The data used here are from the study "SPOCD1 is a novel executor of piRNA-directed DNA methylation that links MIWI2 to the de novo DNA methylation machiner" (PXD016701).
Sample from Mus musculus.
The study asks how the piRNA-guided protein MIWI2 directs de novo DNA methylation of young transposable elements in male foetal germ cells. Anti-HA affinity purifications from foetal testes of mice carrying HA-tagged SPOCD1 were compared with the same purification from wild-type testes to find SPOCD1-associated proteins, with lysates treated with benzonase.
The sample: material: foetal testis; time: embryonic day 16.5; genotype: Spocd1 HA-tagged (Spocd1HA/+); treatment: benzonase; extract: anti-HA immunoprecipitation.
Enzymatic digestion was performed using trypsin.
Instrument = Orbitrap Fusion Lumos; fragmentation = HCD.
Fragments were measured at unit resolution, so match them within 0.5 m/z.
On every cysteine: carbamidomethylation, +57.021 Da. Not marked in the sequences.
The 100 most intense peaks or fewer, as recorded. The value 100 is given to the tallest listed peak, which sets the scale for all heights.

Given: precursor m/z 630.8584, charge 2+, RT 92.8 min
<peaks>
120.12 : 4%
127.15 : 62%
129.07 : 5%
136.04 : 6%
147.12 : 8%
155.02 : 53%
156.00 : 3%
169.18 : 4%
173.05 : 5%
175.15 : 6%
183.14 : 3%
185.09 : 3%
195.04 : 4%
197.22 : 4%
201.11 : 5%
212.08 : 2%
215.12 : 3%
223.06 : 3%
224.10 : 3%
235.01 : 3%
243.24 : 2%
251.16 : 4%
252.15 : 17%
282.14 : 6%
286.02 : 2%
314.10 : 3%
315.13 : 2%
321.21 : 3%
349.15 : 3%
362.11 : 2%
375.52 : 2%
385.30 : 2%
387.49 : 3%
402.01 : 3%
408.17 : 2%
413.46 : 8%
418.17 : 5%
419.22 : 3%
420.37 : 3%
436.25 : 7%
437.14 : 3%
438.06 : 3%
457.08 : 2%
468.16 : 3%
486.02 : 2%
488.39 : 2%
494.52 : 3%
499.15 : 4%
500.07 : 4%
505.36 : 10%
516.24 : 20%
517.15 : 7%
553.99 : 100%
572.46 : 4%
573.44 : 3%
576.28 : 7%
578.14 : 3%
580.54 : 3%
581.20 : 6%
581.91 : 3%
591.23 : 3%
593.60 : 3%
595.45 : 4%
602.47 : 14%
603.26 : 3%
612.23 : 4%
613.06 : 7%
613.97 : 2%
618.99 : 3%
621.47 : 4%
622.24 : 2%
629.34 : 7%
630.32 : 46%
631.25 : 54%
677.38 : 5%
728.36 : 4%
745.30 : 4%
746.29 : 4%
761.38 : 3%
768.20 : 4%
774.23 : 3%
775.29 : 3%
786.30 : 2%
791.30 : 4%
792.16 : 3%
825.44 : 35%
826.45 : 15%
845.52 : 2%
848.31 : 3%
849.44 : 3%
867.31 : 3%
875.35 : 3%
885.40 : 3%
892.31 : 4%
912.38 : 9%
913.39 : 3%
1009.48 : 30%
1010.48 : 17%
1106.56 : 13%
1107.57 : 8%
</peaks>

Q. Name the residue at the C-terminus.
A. The residue is arginine (R).

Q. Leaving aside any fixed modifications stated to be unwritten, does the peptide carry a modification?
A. No.

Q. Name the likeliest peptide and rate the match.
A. GPPPSPVLPPFR
Certainty: 0.99
Also possible: -

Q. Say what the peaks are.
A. y1 at 175.15; y4 at 516.24; y6 at 728.36; y7 at 825.44; y7^2 at 413.46; y8 at 912.38; y9 at 1009.48; y9^2 at 505.36; y10 at 1106.56; y10^2 at 553.99; y11^2 at 602.47; b2 at 155.02; b3 at 252.15; b4 at 349.15; b5 at 436.25; b8 at 745.30; b5-18 at 418.17; a2 at 127.15; a3 at 224.10; a4 at 321.21; a5 at 408.17; imm(F) at 120.12; y4 isotope at 517.15; y7 isotope at 826.45; y8 isotope at 913.39; y9 isotope at 1010.48; y10 isotope at 1107.57